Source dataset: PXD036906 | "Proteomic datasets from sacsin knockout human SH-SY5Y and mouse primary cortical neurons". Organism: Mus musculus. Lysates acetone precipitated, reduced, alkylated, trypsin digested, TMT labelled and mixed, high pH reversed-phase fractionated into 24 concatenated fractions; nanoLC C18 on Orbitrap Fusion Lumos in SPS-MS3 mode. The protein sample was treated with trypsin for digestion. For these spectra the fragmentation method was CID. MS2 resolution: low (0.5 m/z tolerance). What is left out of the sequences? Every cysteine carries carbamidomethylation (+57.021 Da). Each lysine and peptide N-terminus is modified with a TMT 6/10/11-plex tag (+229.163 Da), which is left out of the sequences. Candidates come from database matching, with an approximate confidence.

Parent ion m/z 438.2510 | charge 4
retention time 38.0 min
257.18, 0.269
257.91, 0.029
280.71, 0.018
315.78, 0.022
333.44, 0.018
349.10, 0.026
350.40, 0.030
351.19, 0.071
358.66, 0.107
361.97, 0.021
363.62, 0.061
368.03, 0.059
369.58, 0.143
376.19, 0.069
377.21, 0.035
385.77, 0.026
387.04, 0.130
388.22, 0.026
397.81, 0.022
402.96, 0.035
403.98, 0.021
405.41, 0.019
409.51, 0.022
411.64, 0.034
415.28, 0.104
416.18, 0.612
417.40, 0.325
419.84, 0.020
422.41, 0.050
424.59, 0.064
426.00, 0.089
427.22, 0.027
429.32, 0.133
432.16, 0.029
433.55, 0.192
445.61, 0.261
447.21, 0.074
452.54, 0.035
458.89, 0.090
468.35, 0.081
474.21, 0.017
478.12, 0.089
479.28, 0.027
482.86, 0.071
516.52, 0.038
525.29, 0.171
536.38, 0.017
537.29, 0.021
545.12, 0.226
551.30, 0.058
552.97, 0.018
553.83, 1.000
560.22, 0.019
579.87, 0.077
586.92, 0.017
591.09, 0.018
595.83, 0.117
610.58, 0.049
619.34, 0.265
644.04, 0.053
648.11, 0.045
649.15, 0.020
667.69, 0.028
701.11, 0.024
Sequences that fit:
1) SVPMGNTHHLAK, probability 99%
Mods: only the fixed ones | Molecular formula: C71[13C]8H130N20[15N]2O20S | Theoretical neutral mass: 1748.9762 Da | Precursor error: -0.7 ppm | Explained intensity: 49% | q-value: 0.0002 | Species: Mus musculus | Precursor neutral mass: 1748.975 Da
Explained peaks: [(369.58, "y8 3+"), (376.19, "y1"), (416.18, "b2"), (429.32, "y2-H2O or b10-H2O 3+"), (445.61, "y10 3+"), (447.21, "y2"), (468.35, "y6 2+"), (525.29, "y7 2+"), (553.83, "y8 2+"), (595.83, "b9 2+"), (619.34, "y9 2+")]